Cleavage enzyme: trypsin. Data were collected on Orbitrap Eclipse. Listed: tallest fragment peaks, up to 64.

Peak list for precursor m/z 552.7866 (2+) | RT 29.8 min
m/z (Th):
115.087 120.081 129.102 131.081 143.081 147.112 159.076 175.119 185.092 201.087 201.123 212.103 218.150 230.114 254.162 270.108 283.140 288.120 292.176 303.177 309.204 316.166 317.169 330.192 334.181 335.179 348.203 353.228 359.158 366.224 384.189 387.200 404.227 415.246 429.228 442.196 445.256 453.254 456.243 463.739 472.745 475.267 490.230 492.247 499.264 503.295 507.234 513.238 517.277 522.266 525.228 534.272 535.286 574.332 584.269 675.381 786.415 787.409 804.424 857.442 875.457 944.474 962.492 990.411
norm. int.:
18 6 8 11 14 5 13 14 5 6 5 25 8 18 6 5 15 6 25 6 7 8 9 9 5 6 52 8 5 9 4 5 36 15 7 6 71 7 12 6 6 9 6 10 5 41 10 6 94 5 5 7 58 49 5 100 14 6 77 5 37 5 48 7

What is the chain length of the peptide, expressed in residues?
Its length is 11 residues.

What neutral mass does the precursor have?
From (m/z − 1.00728) × 2 we get 1103.559 Da.

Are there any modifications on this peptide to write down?
No, none to report.

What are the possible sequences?
AASAETAVTQR
Match confidence: firm

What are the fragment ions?
175.12	y1
303.18	y2
404.23	y3
503.30	y4
574.33	y5
675.38	y6
804.42	y7
875.46	y8
962.49	y9
143.08	b2
230.11	b3
387.20	y3-17
786.42	y7-18
857.44	y8-18
429.23	y8-18^2
944.47	y9-18
472.75	y9-18^2
212.10	b3-18
283.14	b4-18
513.24	b6-18
584.27	b7-18
115.09	a2
131.08	internal AS-28
159.08	internal AS
201.09	internal AE
201.12	internal VT
270.11	internal SAE-18
288.12	internal SAE
359.16	internal ASAE

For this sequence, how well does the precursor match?
The expected m/z is 552.7858, making the error +1.4 ppm.